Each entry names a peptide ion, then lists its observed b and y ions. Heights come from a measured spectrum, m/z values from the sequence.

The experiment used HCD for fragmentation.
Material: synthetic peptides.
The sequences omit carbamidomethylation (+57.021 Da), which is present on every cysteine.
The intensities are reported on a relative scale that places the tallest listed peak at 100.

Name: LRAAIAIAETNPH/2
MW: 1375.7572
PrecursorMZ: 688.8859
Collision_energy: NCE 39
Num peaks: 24
156.077 100 y1
253.130 100 y2
270.192 8 b2
298.698 2 b6^2
341.230 3 b3
355.240 4 b7^2
367.172 2 y3
390.758 4 b8^2
412.267 5 b4
455.279 1 b9^2
468.220 3 y4
505.803 1 b10^2
525.351 7 b5
596.388 28 b6
597.263 1 y5
611.351 1 b12^2
668.300 2 y6
709.472 24 b7
780.509 17 b8
781.384 1 y7
852.421 1 y8
909.552 19 b9
1010.599 7 b10
1124.642 34 b11

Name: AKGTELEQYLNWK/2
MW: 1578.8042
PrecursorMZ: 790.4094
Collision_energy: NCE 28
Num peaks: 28
147.113 22 y1
200.139 50 b2
257.161 7 b3
333.192 42 y2
358.208 8 b4
447.235 45 y3
487.251 12 b5
510.753 1 b9^2
560.319 22 y4
567.295 3 b10^2
600.335 17 b6
624.317 3 b11^2
690.843 2 y11^2
717.357 6 b12^2
723.382 24 y5
729.378 16 b7
754.891 45 y12^2
851.441 24 y6
857.436 13 b8
980.484 38 y7
1020.500 16 b9
1093.568 37 y8
1133.584 27 b10
1222.610 26 y9
1247.627 29 b11
1323.658 16 y10
1380.679 100 y11
1433.706 8 b12

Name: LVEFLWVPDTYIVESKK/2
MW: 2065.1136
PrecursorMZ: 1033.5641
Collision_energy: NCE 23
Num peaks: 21
213.160 5 b2
275.208 1 y2
342.202 9 b3
362.240 2 y3
489.271 17 b4
491.282 3 y4
590.351 3 y5
602.355 20 b5
703.435 1 y6
788.434 30 b6
789.432 13 y13^2
862.967 6 y14^2
887.503 28 b7
927.488 7 y15^2
967.546 3 y8
1082.573 1 y9
1179.626 100 y10
1278.694 30 y11
1464.773 34 y12
1577.857 9 y13
1724.926 1 y14

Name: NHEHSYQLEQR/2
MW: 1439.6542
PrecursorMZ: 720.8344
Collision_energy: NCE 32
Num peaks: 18
175.119 11 y1
252.109 79 b2
303.178 33 y2
381.152 36 b3
432.220 11 y3
518.211 10 b4
530.762 12 y8^2
545.304 10 y4
595.283 5 y9^2
605.243 4 b5
663.813 27 y10^2
673.363 10 y5
836.426 27 y6
896.365 4 b7
923.458 59 y7
1060.517 100 y8
1138.491 7 b9
1189.560 52 y9

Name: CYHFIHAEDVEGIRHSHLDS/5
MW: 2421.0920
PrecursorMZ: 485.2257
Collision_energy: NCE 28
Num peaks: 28
106.050 9 y1
221.077 7 y2
324.101 2 b2
334.161 2 y3
353.489 2 b8^3
391.831 8 b9^3
429.689 17 b6^2
461.160 6 b3
465.208 11 b7^2
471.220 5 y4
482.752 3 y8^2
511.262 36 y9^2
529.729 11 b8^2
575.784 33 y10^2
587.243 100 b9^2
608.229 5 b4
625.318 5 y11^2
636.777 6 b10^2
651.300 4 b16^3
682.831 5 y12^2
695.311 5 y6
700.340 2 y18^3
721.313 5 b5
747.353 2 y13^2
851.401 4 y15^2
851.412 4 y7
858.372 2 b6
1173.478 2 b9

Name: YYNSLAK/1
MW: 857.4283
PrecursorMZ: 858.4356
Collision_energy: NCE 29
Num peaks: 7
331.234 42 y3
418.266 40 y4
441.177 48 b3
528.209 49 b4
532.309 62 y5
641.293 100 b5
712.330 39 b6

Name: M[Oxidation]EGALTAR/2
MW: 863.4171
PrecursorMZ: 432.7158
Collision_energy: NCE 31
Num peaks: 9
175.119 69 y1
246.156 16 y2
277.085 8 b2
334.107 5 b3
347.204 32 y3
460.288 30 y4
531.325 16 y5
588.346 100 y6
717.389 30 y7

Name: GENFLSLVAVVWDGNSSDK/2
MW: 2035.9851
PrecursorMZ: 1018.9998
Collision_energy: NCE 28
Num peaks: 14
301.114 8 b3
448.183 25 b4
561.267 10 b5
607.268 44 y6
722.295 23 y7
761.383 6 b7
860.451 9 b8
908.374 71 y8
1007.443 80 y9
1106.511 43 y10
1177.548 100 y11
1276.617 47 y12
1389.701 10 y13
1476.733 38 y14

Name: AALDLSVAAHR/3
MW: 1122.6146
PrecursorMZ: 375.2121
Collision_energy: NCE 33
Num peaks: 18
143.081 28 b2
175.119 63 y1
192.111 3 y3^2
227.630 7 y4^2
256.166 3 b3
277.164 13 y5^2
312.178 16 y2
320.680 6 y6^2
371.193 5 b4
377.222 11 y7^2
383.215 33 y3
434.735 11 y8^2
454.252 100 y4
491.277 5 y9^2
553.320 47 y5
640.353 96 y6
753.437 28 y7
868.464 29 y8